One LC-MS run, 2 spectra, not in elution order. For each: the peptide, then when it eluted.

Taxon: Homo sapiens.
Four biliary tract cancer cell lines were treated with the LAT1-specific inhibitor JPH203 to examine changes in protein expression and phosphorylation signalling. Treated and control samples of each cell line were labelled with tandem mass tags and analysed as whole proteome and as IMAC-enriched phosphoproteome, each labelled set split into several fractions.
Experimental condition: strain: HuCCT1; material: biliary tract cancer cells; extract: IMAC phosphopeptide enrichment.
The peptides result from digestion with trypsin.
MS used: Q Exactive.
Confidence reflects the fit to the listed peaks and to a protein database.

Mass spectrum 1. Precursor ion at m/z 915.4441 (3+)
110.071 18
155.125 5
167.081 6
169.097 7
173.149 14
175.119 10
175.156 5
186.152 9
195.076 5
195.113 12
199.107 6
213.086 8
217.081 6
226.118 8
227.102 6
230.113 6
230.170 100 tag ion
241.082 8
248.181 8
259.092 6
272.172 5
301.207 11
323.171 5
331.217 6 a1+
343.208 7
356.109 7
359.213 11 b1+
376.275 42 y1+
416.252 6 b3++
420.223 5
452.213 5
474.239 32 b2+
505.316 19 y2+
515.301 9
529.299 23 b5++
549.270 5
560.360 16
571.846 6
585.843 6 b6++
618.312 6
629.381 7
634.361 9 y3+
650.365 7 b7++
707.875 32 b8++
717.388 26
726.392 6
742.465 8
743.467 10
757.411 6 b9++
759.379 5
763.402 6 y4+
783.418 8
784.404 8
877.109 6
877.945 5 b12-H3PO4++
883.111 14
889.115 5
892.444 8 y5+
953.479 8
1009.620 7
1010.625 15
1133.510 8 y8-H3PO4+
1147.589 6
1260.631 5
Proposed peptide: (+229.16)-EDK(+229.16)PEIEDVGS(+79.97)DEEEEK(+229.16)
Estimated probability: 0.99
Retention time: 62.9 min

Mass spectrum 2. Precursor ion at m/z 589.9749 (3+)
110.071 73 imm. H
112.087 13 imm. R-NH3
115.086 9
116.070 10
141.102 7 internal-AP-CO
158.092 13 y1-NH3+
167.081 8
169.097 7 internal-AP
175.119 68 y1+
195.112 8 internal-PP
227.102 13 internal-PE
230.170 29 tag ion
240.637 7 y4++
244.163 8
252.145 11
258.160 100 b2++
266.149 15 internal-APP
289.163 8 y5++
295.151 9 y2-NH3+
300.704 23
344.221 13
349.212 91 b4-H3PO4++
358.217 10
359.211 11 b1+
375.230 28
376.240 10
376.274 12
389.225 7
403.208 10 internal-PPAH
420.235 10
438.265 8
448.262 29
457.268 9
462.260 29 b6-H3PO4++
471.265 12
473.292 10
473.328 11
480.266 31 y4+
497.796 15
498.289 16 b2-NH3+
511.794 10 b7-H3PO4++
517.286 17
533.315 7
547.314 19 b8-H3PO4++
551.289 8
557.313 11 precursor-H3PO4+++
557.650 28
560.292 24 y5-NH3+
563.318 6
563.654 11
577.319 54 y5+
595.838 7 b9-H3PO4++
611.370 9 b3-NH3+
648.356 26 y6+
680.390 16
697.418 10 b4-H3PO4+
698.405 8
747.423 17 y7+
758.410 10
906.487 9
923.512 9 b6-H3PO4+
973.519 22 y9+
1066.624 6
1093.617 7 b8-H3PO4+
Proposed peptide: (+229.16)-ERLS(+79.97)PEVAPPAHR
Estimated probability: 0.99
Retention time: 45.8 min